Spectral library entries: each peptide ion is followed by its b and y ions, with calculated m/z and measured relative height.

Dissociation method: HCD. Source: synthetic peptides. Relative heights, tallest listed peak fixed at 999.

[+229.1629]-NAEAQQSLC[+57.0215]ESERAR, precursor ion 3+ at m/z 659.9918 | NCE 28
pk 175.119 333 y1
pk 201.632 999 y3 2+
pk 246.156 166 y2
pk 309.670 500 y5 2+
pk 344.213 166 b1
pk 374.191 83 y6 2+
pk 415.250 83 b2
pk 544.293 500 b3
pk 554.264 83 y9 2+
pk 615.330 250 b4
pk 717.841 166 y12 2+
pk 743.389 166 b5
pk 902.428 83 b14 2+

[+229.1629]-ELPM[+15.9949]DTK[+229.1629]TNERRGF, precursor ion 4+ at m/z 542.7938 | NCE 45
pk 166.086 50 y1
pk 223.108 20 y2
pk 268.159 180 y4 2+
pk 332.680 20 y5 2+
pk 359.213 899 b1
pk 379.209 60 y3
pk 389.701 50 y6 2+
pk 412.905 180 y8 3+
pk 440.225 20 y7 2+
pk 446.588 250 y9 3+
pk 472.297 999 b2
pk 484.930 40 y10 3+
pk 535.310 50 y4
pk 566.293 10 y12 3+
pk 569.350 20 b3
pk 618.854 10 y8 2+
pk 649.356 40 b12 3+
pk 664.353 10 y5
pk 669.378 70 y9 2+
pk 726.891 20 y10 2+
pk 817.429 60 b10 2+

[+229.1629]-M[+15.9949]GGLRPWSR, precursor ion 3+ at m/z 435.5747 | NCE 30
pk 175.119 350 y1
pk 262.151 100 y2
pk 273.145 310 y4 2+
pk 351.196 20 y5 2+
pk 377.206 20 b1
pk 380.720 120 b5 2+
pk 429.247 20 b6 2+
pk 434.227 30 b2
pk 436.248 709 y7 2+
pk 448.230 120 y3
pk 464.759 579 y8 2+
pk 491.249 110 b3
pk 522.287 60 b7 2+
pk 545.283 999 y4
pk 565.803 80 b8 2+
pk 604.333 60 b4

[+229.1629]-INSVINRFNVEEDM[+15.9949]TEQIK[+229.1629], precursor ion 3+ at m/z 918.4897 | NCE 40
pk 343.254 380 b1
pk 376.276 999 y1
pk 457.297 170 b2
pk 489.360 350 y2
pk 513.817 80 b7 2+
pk 544.329 270 b3
pk 587.351 20 b8 2+
pk 617.418 240 y3
pk 643.398 410 b4
pk 644.372 160 b9 2+
pk 693.906 40 b10 2+
pk 746.461 350 y4
pk 756.482 300 b5
pk 758.428 190 b11 2+
pk 822.949 90 b12 2+
pk 847.509 150 y5
pk 870.525 150 b6
pk 880.462 460 b13 2+
pk 1026.626 30 b7
pk 1287.737 30 b9
pk 1515.848 30 b11
pk 1759.918 40 b13

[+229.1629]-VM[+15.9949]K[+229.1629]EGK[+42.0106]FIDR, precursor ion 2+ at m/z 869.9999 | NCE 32
pk 175.119 999 y1
pk 290.146 70 y2
pk 329.239 240 b1
pk 403.230 30 y3
pk 476.274 10 b2
pk 550.298 60 y4
pk 595.354 40 b6 2+
pk 632.367 70 y8 2+
pk 668.889 30 b7 2+
pk 705.884 20 y9 2+
pk 720.404 20 y5
pk 725.431 20 b8 2+
pk 777.425 290 y6
pk 782.944 110 b9 2+
pk 906.468 60 y7
pk 962.575 30 b4
pk 1263.726 60 y8
pk 1410.761 20 y9
pk 1564.881 60 b9

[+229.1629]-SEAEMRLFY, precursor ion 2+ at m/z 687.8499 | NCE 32
pk 182.081 270 y1
pk 317.202 100 b1
pk 329.150 170 y2
pk 446.245 220 b2
pk 467.237 509 b6 2+
pk 517.282 200 b3
pk 523.779 160 b7 2+
pk 597.313 320 b8 2+
pk 598.335 699 y4
pk 646.325 999 b4
pk 729.375 619 y5
pk 777.365 150 b5
pk 858.418 50 y6
pk 929.455 230 y7
pk 1046.550 30 b7
pk 1058.498 160 y8

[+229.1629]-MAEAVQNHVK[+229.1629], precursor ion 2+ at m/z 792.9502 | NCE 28
pk 361.211 354 b1
pk 376.276 999 y1
pk 432.248 258 b2
pk 475.344 483 y2
pk 555.782 129 b8 2+
pk 561.290 387 b3
pk 605.316 129 b9 2+
pk 612.403 258 y3
pk 612.849 97 y9 2+
pk 632.328 354 b4
pk 726.446 258 y4
pk 731.396 419 b5
pk 854.505 290 y5
pk 859.455 226 b6
pk 953.573 161 y6
pk 973.497 226 b7
pk 1024.610 290 y7
pk 1110.556 322 b8
pk 1153.653 97 y8
pk 1209.625 322 b9
pk 1224.690 226 y9

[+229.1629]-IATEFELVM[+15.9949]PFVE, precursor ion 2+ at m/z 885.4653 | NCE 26
pk 148.060 20 y1
pk 247.129 70 y2
pk 343.254 20 b1
pk 414.291 30 b2
pk 491.250 999 y4
pk 638.285 280 y5
pk 644.382 50 b4
pk 791.450 60 b5
pk 920.493 220 b6
pk 1033.577 300 b7
pk 1132.645 599 b8
pk 1279.681 749 b9

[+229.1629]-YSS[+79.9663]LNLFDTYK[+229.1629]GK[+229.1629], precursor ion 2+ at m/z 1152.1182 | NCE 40
pk 376.276 370 y1
pk 393.234 999 b1
pk 433.297 699 y2
pk 480.266 400 b2
pk 790.555 450 y3
pk 953.618 280 y4
pk 964.484 150 b12 2+
pk 1054.666 919 y5
pk 1169.693 370 y6
pk 1316.761 270 y7
pk 1429.846 100 y8
pk 1543.888 100 y9